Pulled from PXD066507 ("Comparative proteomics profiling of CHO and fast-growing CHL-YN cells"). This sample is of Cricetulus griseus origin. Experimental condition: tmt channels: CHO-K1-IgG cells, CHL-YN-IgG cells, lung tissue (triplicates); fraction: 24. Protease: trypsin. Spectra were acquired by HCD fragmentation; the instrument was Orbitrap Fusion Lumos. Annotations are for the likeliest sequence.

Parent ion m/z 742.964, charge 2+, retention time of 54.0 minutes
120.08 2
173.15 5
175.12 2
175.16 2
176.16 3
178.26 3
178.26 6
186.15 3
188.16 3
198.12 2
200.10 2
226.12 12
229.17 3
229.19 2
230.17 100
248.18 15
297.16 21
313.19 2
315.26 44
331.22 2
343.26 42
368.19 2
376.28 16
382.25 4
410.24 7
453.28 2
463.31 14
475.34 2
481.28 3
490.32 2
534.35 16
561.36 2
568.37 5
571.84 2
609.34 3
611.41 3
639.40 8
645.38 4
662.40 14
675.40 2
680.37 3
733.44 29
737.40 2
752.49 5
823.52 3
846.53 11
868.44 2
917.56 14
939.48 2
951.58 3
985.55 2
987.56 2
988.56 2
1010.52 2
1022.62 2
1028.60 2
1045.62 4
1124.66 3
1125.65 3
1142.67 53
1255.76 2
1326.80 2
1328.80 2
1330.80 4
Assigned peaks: 376.28 is y1 +K(+229.16) | 463.31 is y2 +S | 534.35 is y3 +A | 662.40 is y4 +Q | 733.44 is y5 +A | 846.53 is y6 +I | 917.56 is y7 +A | 1045.62 is y8 +Q | 1142.67 is y9 +P | 571.84 is y9(2+) | 343.26 is b1 +(+229.16)-I | 568.37 is b3 +PQ | 639.40 is b4 +A | 752.49 is b5 +I | 823.52 is b6 +A | 951.58 is b7 +Q | 1022.62 is b8 +A | 645.38 is y4-NH3 | 1028.60 is y8-NH3 | 1124.66 is y9-H2O | 1125.65 is y9-NH3 | 315.26 is a1 | 611.41 is a4 | 198.12 is int(PQ-CO) | 200.10 is int(QA) | 226.12 is int(PQ) | 297.16 is int(PQA) | 313.19 is int(QAI) | 410.24 is int(PQAI) | 481.28 is int(PQAIA) | 609.34 is int(PQAIAQ) | 230.17 is intact tag
Peptide matches:
- (+229.16)-IPQAIAQASK(+229.16) (confidence 99%)
Species: Cricetulus griseus | Precursor neutral mass: 1483.913 Da | Residues whose order the peaks leave open: none